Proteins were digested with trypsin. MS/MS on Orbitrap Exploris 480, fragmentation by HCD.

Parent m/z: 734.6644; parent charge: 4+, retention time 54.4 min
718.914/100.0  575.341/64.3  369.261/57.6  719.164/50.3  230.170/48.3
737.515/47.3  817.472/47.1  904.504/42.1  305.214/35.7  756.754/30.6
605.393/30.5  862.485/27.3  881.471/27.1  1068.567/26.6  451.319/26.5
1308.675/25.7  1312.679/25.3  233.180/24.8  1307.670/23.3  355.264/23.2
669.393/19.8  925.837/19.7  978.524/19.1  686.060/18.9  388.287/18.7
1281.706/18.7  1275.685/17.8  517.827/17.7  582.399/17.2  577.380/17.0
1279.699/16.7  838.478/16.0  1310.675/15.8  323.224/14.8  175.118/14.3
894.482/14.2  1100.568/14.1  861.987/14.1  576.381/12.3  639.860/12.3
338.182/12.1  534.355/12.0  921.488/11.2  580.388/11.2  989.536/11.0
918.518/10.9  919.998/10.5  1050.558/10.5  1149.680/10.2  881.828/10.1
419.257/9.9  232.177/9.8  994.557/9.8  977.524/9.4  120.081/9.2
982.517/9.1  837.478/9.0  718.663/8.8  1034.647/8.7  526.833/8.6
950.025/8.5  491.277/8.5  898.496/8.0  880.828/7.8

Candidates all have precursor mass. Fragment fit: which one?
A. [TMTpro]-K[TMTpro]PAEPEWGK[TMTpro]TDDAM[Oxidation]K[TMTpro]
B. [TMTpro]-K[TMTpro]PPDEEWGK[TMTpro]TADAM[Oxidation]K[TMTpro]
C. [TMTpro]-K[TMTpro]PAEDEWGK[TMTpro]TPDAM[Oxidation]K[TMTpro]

[TMTpro]-K[TMTpro]PAEDEWGK[TMTpro]TPDAM[Oxidation]K[TMTpro], labeled C. Matching the b and y ions to the spectrum gives 6 for A, 4 for B and 11 for C.

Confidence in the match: 0.99
Ion assignments:
* 305.214 = tag ion
* 369.261 = b1^2+
* 451.319 = y1
* 517.827 = b4^2+
* 534.355 = y2-CH4SO
* 575.341 = b5^2+
* 605.393 = y3-CH4SO
* 639.860 = b6^2+
* 669.393 = y3
* 718.663 = precursor-CH4SO^4+
* 737.515 = b1
* 817.472 = y5-CH4SO
* 881.471 = y5
* 918.518 = y6-CH4SO
* 982.517 = y6
* 1034.647 = b4
* 1149.680 = b5